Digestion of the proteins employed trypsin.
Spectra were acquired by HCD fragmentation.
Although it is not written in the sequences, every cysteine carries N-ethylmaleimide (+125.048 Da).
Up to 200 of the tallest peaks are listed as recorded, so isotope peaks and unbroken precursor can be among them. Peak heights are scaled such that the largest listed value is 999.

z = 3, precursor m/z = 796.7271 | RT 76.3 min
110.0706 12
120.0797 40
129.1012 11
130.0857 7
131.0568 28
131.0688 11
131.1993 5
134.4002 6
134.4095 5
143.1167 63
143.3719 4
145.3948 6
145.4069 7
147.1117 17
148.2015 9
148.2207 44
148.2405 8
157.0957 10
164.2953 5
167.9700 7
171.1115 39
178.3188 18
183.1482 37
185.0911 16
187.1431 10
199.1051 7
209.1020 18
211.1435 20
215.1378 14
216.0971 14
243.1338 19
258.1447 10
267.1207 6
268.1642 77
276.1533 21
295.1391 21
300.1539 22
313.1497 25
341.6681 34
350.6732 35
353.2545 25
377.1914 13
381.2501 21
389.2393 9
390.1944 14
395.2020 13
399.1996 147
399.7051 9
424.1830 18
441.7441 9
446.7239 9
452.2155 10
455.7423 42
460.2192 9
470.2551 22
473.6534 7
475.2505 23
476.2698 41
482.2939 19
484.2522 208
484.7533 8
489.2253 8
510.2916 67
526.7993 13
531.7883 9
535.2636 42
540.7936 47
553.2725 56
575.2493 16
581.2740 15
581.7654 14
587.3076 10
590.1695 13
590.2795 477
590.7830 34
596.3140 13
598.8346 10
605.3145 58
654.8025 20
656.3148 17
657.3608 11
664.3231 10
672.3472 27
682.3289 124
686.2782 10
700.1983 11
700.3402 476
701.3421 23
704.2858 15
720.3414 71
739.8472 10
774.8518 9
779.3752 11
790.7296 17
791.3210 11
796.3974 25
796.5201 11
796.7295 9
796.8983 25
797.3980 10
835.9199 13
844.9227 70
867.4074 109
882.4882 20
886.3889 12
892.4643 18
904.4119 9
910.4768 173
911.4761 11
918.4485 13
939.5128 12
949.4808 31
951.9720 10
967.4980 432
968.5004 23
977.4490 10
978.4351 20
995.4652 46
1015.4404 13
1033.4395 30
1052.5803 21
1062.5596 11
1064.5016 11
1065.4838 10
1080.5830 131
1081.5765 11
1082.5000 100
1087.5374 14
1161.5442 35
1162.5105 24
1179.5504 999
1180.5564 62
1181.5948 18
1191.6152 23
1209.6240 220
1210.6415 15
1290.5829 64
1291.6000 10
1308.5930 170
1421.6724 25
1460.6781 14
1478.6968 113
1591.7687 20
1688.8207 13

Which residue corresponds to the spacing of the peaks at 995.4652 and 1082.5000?
The gap equals 87.0348 and corresponds to serine (S), which has a residue mass of 87.0320.

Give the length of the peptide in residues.
It contains 22 residues.

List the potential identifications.
1) HASVGTFPIGIEPSQFDESLEK (prob. 0.99)

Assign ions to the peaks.
Imm-H = 110.0706, Imm-F = 120.0797, y1-H2O = 129.1012, y1-NH3 = 130.0857, internal IG-CO = 143.1167, y1 = 147.1117, internal VG = 157.0957, internal IG = 171.1115, internal PI-CO = 183.1482, internal PS = 185.0911, b2 = 209.1020, internal PI = 211.1435, internal IE-CO = 215.1378, internal SQ = 216.0971, internal IE = 243.1338, y2-H2O = 258.1447, internal PIG = 268.1642, y2 = 276.1533, internal PSQ-H2O = 295.1391, internal GIE = 300.1539, internal PSQ = 313.1497, b7-H2O^2+ = 341.6681, b7^2+ = 350.6732, b4-H2O = 377.1914, internal PIGI = 381.2501, y3 = 389.2393, b8-H2O^2+ = 390.1944, b4 = 395.2020, b8^2+ = 399.1996, b8^2+ isotope = 399.7051, b9^2+ = 455.7423, internal PSQF = 460.2192, b10-H2O^2+ = 475.2505, y4 = 476.2698, b10^2+ = 484.2522, b10^2+ isotope = 484.7533, y8-H2O^2+ = 489.2253, internal PIGIE = 510.2916, b11-H2O^2+ = 531.7883, b6-H2O = 535.2636, b11^2+ = 540.7936, b6 = 553.2725, y10-H2O^2+ = 581.2740, y10-NH3^2+ = 581.7654, y5-H2O = 587.3076, y10^2+ = 590.2795, y10^2+ isotope = 590.7830, b12-H2O^2+ = 596.3140, y5 = 605.3145, y11^2+ = 654.8025, a7 = 672.3472, b7-H2O = 682.3289, b7 = 700.3402, b7 isotope = 701.3421, internal PSQFDE = 704.2858, y6 = 720.3414, y13^2+ = 739.8472, b8-H2O = 779.3752, parent-H2O^3+ = 790.7296, parent^3+ = 796.7295, y15-H2O^2+ = 835.9199, y15^2+ = 844.9227, y7 = 867.4074, b9-H2O = 892.4643, b9 = 910.4768, b9 isotope = 911.4761, y16^2+ = 918.4485, b10-H2O = 949.4808, b10 = 967.4980, b10 isotope = 968.5004, y8-H2O = 977.4490, y8-NH3 = 978.4351, y8 = 995.4652, a11 = 1052.5803, b11-H2O = 1062.5596, b11 = 1080.5830, y9 = 1082.5000, y10-H2O = 1161.5442, y10 = 1179.5504, y10 isotope = 1180.5564, b12-H2O = 1191.6152, b12 = 1209.6240, y11-H2O = 1290.5829, y11 = 1308.5930, y12 = 1421.6724, y13-H2O = 1460.6781, y13 = 1478.6968, y14 = 1591.7687, y15 = 1688.8207

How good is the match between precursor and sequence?
Computed m/z 796.7288, giving -2.1 ppm error.

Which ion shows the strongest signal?
The signal at m/z 1179.5504 is annotated y10: the last 10 residues (PSQFDESLEK), charge 1+.

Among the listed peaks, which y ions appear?
y1, y2, y3, y4, y5, y6, y7, y8, y9, y10, y11, y12, y13, y14, y15 and y16.

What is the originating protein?
alpha,alpha-trehalose-phosphate synthase (UDP-forming) (Rt10032_c25g6769, A0A511KQV8, Rhodotorula toruloides), residues 308 to 329 (other genes whose proteins hold it: 3).